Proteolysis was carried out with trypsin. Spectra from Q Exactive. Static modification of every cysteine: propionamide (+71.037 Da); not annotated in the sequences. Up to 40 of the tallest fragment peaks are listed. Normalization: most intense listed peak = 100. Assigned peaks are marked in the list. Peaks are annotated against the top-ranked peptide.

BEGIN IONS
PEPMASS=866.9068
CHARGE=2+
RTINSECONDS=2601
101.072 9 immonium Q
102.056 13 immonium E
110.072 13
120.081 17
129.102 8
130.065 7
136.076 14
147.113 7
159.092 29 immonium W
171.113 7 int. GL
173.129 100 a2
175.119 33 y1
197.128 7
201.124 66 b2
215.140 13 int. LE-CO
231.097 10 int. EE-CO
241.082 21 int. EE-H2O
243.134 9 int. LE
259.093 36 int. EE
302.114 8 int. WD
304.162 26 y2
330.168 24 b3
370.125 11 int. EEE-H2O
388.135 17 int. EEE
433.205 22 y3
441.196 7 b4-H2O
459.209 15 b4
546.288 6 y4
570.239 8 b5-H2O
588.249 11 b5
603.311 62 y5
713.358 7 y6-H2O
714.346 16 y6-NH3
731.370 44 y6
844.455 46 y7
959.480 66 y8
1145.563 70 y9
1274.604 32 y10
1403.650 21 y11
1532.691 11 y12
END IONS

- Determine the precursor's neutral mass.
  That works out to 1731.799 Da: (m/z − 1.00728) × 2.

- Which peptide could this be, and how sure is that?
  - SLEEEWDIQGLEER - 99%

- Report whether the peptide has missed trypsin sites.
  Missed sites: 0.